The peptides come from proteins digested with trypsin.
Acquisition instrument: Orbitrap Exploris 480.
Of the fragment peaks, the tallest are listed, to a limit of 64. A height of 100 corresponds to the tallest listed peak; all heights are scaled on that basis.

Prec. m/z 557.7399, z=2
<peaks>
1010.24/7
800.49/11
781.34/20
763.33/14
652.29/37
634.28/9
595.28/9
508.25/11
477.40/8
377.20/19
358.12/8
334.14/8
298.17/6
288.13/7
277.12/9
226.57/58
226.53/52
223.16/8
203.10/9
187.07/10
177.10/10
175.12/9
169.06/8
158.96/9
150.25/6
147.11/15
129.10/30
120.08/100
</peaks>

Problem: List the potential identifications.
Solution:
  EGFEGSMTEK: near certain, 99%

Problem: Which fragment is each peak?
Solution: 120.08 = imm F | 129.10 = y1-H2O | 147.11 = y1 | 169.06 = b2-H2O | 187.07 = b2 | 277.12 = internal FE | 334.14 = b3 | 377.20 = y3 | 508.25 = y4 | 595.28 = y5 | 634.28 = y6-H2O | 652.29 = y6 | 763.33 = y7-H2O | 781.34 = y7

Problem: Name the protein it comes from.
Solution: Proteasome subunit alpha type (DAEQUDRAFT_720770, A0A165U956, Daedalea quercina), residues 201 to 210 (shared; other genes: 1).

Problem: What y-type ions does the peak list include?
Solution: y1, y3, y4, y5, y6 and y7.